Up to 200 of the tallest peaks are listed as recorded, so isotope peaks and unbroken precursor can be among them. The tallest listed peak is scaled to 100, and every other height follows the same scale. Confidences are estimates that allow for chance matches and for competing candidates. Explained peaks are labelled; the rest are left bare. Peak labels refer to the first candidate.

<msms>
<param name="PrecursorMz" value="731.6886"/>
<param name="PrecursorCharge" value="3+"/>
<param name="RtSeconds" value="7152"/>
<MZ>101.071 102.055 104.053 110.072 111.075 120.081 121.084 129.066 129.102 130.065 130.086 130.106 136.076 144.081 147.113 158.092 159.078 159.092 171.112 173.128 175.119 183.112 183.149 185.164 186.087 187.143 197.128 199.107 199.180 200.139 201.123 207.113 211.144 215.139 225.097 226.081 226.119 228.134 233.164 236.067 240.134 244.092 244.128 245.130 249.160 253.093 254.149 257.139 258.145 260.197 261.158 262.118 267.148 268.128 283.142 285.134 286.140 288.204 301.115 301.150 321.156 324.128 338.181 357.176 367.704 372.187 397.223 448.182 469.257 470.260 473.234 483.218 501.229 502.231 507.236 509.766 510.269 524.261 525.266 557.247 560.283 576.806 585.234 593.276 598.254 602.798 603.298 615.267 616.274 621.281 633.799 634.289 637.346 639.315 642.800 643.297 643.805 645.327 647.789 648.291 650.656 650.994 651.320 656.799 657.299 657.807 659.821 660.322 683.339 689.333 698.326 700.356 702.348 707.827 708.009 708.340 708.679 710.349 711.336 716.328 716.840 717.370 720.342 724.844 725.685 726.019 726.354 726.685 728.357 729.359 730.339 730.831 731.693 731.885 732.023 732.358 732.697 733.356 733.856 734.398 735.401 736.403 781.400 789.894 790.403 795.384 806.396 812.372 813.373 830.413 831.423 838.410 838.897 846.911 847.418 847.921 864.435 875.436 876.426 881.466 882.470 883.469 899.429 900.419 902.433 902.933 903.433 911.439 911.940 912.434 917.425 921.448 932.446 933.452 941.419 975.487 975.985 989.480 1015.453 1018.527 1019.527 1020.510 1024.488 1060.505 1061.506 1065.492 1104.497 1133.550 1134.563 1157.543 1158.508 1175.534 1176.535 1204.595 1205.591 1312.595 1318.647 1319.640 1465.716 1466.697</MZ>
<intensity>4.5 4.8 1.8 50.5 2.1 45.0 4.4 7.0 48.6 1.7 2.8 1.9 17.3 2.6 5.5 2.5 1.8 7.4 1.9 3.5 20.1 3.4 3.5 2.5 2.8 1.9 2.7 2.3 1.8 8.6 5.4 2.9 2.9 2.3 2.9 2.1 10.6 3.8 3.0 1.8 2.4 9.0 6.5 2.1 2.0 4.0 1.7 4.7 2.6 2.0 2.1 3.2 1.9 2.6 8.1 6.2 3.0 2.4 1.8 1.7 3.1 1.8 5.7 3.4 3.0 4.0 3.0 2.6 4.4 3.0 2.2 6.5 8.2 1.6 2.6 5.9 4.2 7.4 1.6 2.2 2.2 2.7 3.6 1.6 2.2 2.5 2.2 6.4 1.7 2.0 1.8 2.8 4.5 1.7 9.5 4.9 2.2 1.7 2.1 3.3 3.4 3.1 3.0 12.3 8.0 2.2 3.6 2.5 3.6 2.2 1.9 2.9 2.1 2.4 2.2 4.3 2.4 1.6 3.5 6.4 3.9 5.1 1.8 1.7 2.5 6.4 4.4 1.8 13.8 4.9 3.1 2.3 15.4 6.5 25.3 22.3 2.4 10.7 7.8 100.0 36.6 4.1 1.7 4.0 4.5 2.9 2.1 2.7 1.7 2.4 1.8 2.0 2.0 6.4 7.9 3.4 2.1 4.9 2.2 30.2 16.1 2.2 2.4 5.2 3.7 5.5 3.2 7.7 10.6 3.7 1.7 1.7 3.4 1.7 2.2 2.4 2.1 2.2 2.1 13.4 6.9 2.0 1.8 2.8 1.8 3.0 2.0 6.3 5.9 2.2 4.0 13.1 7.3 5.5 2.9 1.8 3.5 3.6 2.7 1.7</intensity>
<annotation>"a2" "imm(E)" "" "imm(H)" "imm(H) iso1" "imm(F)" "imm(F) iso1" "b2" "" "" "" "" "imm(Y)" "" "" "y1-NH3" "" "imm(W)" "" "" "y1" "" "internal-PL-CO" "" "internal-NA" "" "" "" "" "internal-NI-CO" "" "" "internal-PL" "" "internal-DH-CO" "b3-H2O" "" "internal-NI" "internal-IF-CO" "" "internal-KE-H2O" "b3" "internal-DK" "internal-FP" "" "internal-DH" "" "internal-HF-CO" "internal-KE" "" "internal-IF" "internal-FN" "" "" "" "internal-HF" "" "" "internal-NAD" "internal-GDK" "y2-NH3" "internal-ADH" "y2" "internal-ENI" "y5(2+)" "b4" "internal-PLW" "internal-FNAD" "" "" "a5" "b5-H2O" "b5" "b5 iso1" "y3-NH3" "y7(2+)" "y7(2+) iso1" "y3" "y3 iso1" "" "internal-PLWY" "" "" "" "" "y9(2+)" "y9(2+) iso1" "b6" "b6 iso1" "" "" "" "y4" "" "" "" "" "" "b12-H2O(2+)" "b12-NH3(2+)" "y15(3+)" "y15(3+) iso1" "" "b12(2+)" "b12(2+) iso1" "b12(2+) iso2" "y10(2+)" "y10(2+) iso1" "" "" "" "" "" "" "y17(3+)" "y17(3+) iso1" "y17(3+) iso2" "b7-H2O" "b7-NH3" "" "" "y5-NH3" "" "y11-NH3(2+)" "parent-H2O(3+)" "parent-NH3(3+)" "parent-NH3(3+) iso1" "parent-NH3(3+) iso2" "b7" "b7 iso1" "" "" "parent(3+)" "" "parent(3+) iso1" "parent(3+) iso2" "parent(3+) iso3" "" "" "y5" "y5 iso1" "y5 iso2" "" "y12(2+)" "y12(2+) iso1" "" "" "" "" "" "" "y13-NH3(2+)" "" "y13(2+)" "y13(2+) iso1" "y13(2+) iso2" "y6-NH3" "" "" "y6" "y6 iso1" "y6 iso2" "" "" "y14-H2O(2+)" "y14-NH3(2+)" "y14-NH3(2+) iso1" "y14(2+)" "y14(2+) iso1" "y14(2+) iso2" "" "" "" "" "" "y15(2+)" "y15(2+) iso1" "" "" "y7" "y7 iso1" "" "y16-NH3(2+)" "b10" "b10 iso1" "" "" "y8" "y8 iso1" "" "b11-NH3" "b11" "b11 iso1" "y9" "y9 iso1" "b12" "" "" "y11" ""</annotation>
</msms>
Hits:
1. AGDKENIFNADHFPLWYR, probability 99%
Mods: none | Elemental formula: C102H141N27O28 | Precursor mass error: +0.0 ppm | Matched intensity: 73% | Bond coverage: 17 of 17 | Protein match: Voltage-dependent calcium channel subunit alpha-2/delta-3 (Cacna2d3, Q9Z1L5) | Position in protein: 754-771 | Taxon: Mus musculus

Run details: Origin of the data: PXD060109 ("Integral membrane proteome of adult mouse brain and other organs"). Species of origin: Mus musculus. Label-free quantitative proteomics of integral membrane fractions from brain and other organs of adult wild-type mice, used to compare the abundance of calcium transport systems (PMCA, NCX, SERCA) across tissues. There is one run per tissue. The sample: genotype: wild type; material: forebrain; extract: integral membrane fraction (carbonate-extracted); time: adult. Protease for the digest: trypsin.